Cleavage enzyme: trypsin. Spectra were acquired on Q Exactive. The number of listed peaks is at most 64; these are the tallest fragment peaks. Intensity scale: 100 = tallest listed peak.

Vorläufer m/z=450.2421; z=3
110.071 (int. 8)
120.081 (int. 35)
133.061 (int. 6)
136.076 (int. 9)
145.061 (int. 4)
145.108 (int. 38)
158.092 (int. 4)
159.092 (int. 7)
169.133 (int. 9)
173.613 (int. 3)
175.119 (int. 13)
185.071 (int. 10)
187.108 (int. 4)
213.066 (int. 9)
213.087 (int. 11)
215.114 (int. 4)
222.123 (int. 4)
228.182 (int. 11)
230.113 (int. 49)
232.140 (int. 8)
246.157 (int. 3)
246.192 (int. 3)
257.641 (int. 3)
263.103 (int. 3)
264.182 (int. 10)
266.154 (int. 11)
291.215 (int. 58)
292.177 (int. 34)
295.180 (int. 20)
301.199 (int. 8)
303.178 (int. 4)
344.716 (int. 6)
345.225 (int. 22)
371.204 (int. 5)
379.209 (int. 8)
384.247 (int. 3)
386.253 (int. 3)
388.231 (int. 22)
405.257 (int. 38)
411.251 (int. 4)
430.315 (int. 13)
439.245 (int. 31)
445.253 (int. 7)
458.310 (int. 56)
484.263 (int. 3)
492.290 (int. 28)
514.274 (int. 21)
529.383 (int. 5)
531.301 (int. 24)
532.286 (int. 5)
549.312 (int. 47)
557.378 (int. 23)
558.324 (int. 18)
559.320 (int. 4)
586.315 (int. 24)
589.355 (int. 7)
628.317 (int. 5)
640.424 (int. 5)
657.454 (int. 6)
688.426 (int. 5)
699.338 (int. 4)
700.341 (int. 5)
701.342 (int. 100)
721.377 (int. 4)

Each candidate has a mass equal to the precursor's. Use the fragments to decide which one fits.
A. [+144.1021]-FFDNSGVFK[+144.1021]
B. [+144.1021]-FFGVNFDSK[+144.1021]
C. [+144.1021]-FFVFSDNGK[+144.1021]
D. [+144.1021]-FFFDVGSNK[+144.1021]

[+144.1021]-FFFDVGSNK[+144.1021] (D).

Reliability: 0.99
Fragment ions: 120.081: imm F | 145.061: internal GS | 145.108: tag ion | 263.103: internal FD | 264.182: a1 | 266.154: y4-H2O++ | 291.215: y1 | 292.177: b1 | 388.231: y2-NH3 | 405.257: y2 | 411.251: a2 | 439.245: b2 | 492.290: y3 | 531.301: y4-H2O | 532.286: y4-NH3 | 549.312: y4 | 558.324: a3 | 586.315: b3 | 701.342: b4